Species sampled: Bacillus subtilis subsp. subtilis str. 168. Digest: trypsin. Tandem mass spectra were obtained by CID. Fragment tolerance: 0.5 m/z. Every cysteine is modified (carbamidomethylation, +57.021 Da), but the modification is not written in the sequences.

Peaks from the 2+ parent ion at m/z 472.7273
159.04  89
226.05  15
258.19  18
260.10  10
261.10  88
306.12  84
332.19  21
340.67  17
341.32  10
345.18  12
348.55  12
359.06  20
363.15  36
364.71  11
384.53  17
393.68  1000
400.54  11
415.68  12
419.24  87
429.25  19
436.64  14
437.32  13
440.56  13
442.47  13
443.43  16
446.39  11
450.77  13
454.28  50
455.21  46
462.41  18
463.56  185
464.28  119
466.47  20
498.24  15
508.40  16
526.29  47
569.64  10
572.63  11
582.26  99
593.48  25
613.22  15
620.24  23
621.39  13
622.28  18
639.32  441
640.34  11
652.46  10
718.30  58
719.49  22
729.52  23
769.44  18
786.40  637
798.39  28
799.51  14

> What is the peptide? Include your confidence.
SAFGYSGQK - 99%

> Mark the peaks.
  159.04 b2
  306.12 b3
  332.19 y3
  363.15 b4
  393.68 y7++
  419.24 y4
  463.56 prec-H2O++
  526.29 b5
  582.26 y5
  639.32 y6
  640.34 y6 isotope
  786.40 y7
  798.39 b8
  799.51 b8 isotope

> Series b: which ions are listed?
b2, b3, b4, b5 and b8.